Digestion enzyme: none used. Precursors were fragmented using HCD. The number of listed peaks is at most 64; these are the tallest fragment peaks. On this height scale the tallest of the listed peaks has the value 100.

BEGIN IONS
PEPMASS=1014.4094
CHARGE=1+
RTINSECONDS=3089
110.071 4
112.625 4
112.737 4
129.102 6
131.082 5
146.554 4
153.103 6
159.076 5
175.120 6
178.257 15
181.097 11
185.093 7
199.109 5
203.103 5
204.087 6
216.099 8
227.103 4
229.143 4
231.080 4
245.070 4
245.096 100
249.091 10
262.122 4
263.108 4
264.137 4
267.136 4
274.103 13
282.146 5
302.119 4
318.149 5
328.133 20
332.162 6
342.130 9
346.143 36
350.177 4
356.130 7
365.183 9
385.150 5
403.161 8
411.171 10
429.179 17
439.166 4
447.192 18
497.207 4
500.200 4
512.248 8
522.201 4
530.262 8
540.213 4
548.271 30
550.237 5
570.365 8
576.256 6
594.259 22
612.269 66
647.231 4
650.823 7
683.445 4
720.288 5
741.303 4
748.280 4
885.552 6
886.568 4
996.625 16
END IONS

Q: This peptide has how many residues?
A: A total of 9 residues.

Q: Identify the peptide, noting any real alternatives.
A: SADEPM(ox)TTF
Posterior probability: 99%

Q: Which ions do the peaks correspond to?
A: y2 (267.136); y5 (612.269); y6 (741.303); b2 (159.076); b3 (274.103); b5 (500.200); b6 (647.231); b7 (748.280); y4-18 (497.207); y5-64 (548.271); y5-18 (594.259); a2 (131.082); a7 (720.288); int(PM(ox)T-18) (328.133); int(DEP) (342.130); int(PM(ox)T) (346.143); int(PM(ox)TT) (447.192)

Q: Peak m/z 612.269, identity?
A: The peak at m/z 612.269 is assigned to y5, which represents the last 5 residues (PMTTF), charge 1+.